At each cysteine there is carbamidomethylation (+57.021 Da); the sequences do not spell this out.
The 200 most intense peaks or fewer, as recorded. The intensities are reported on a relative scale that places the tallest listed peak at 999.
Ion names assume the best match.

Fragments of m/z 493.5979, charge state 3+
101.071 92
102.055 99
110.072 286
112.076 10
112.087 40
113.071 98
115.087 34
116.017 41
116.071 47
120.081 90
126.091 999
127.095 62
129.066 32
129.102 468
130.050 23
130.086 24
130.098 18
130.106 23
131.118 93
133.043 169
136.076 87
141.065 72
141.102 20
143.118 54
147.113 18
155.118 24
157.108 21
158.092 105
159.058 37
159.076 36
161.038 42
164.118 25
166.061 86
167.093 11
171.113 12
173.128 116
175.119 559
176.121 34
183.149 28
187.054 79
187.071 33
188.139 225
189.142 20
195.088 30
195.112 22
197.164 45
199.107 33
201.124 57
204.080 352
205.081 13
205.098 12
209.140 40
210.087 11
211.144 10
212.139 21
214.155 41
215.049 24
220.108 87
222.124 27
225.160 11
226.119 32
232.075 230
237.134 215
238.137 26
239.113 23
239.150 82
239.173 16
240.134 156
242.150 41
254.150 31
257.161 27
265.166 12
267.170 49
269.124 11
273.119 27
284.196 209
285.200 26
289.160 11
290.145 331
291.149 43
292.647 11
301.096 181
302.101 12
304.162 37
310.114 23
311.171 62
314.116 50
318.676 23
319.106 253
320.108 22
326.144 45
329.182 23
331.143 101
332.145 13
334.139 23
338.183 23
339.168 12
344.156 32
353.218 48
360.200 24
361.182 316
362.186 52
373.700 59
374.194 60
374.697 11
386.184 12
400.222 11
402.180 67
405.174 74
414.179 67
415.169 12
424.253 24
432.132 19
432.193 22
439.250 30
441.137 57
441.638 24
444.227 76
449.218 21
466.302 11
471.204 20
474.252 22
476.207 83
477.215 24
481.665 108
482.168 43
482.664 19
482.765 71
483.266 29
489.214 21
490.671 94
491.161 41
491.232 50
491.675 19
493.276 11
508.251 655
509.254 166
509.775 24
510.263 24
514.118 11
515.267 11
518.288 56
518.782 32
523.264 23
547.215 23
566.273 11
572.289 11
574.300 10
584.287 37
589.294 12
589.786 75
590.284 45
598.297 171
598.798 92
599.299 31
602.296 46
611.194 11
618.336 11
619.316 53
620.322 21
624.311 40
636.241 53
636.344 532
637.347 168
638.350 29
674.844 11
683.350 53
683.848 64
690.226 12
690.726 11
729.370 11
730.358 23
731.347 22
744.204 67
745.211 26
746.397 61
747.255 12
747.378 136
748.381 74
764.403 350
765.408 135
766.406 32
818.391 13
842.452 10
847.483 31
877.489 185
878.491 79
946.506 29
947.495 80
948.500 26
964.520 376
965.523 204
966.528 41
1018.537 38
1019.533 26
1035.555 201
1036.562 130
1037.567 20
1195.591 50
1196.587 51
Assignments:
y(1)+ 175.119
y(2)+ 304.162
y(3)+ 361.182
y(4)+ 508.251
y(5)+ 636.344
y(5)++ 318.676
y(6)+ 764.403
y(7)+ 877.489
y(7)++ 439.250
y(8)+ 964.520
y(8)++ 482.765
y(9)+ 1035.555
y(9)++ 518.288
y(10)+ 1195.591
y(10)++ 598.297
b(2)+ 284.196
b(3)+ 444.227
b(4)+ 515.267
b(5)+ 602.296
y(1)-H2O+ 157.108
y(1)-NH3+ 158.092
y(3)-NH3+ 344.156
y(5)-H2O+ 618.336
y(5)-NH3+ 619.316
y(6)-H2O+ 746.397
y(6)-NH3+ 747.378
y(6)-H2O++ 373.700
y(6)-NH3++ 374.194
y(8)-H2O+ 946.506
y(8)-NH3+ 947.495
y(8)-NH3++ 474.252
y(9)-NH3+ 1018.537
y(10)-H2O++ 589.294
y(10)-NH3++ 589.786
b(2)-NH3+ 267.170
b(5)-H2O+ 584.287
b(5)-H2O++ 292.647
a(5)+ 574.300
int AS-H2O 141.065
int AS 159.076
int SL-CO 173.128
int GE 187.071
int SL 201.124
int CA-CO 204.080
int FG 205.098
int LQ-CO 214.155
int CA 232.075
int LQ 242.150
int QK 257.161
int CAS-H2O 301.096
int SLQ-H2O 311.171
int CAS 319.106
int SLQ 329.182
int FGE 334.139
int CASL 432.193
imm(Q) 101.071
imm(E) 102.055
imm(R-NH3) 112.087
imm(F) 120.081
imm(C(cam)) 133.043
y(1)+ isotope 176.121
int CA-CO isotope 205.081
b(2)+ isotope 285.200
int CAS-H2O isotope 302.101
int CAS isotope 320.108
y(3)+ isotope 362.186
y(6)-NH3++ isotope 374.697
y(8)++ isotope 483.266
y(4)+ isotope 509.254
y(10)-NH3++ isotope 590.284
y(10)++ isotope 598.798
y(10)++ 2nd isotope 599.299
y(5)-NH3+ isotope 620.322
y(5)+ isotope 637.347
y(5)+ 2nd isotope 638.350
y(6)-NH3+ isotope 748.381
y(6)+ isotope 765.408
y(6)+ 2nd isotope 766.406
y(7)+ isotope 878.491
y(8)-NH3+ isotope 948.500
y(8)+ isotope 965.523
y(8)+ 2nd isotope 966.528
y(9)-NH3+ isotope 1019.533
y(9)+ isotope 1036.562
y(9)+ 2nd isotope 1037.567
y(10)+ isotope 1196.587
Candidate peptides:
1. [Acetyl]-LKCASLQKFGER: strong, 90%
2. LK[Acetyl]CASLQKFGER: very weak, 5%
The fragments leave the site open.
Mods: acetylation on the N-terminus | Calculated mass: 1477.7711 Da | Intensity explained: 57% | Backbone bonds with an ion: 10 of 11 | Protein: Albumin (ALB, P02768)

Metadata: Species sampled: Homo sapiens. The study builds an MRM assay for cytokines and chemokines secreted by primary human umbilical vein endothelial cells. This dataset holds the shotgun secretome profiles of untreated cells: three biological replicates, each measured twice. Conditions of this sample: strain: HUVEC (primary human umbilical vein endothelial cells); treatment: untreated; method: shotgun LC-MS/MS, Q Exactive. Protease: trypsin. Ion dissociation was performed by HCD.